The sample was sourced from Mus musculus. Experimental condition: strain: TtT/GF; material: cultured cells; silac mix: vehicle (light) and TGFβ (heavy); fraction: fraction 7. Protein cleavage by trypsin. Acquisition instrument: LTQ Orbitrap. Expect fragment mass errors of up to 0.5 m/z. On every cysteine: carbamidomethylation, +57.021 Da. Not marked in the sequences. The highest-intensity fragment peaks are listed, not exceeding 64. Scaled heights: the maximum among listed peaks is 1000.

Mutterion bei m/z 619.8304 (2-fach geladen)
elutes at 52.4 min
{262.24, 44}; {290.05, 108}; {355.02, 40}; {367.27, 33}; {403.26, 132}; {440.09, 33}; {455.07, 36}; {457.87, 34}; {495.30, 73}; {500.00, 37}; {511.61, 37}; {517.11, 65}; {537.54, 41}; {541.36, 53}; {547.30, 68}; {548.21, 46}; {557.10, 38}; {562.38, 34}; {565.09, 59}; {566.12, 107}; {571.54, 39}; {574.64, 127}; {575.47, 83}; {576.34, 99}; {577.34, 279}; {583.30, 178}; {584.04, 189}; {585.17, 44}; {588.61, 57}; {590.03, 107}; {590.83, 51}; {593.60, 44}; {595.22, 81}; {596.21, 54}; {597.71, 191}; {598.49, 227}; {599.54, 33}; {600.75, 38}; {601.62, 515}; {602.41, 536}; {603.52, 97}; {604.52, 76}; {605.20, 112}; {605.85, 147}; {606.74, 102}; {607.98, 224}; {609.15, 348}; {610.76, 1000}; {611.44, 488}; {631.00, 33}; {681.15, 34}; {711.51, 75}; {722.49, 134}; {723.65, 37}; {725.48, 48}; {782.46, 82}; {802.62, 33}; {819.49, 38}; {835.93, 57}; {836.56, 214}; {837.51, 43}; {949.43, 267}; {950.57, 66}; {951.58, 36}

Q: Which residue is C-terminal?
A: Residue: lysine (K).

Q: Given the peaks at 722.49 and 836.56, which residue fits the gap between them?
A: Here the gap is 114.07, a match for asparagine (N) with its residue mass of 114.04.

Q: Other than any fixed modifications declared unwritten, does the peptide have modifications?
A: The answer is yes: a heavy SILAC label on K11.

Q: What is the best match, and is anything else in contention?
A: CEININGATLK[Label:13C(6)]
Chance of being right: 0.99

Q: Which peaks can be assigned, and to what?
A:
mz,ion
290.05,b2
367.27,y3
403.26,b3
495.30,y5
517.11,b4
609.15,y6
610.76,parent-18^2
722.49,y7
723.65,y7 M+1
819.49,y8-17
836.56,y8
837.51,y8 M+1
949.43,y9
950.57,y9 M+1

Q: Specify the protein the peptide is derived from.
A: Fibrillin-1 (Fbn1, Q61554), residues 864 to 874.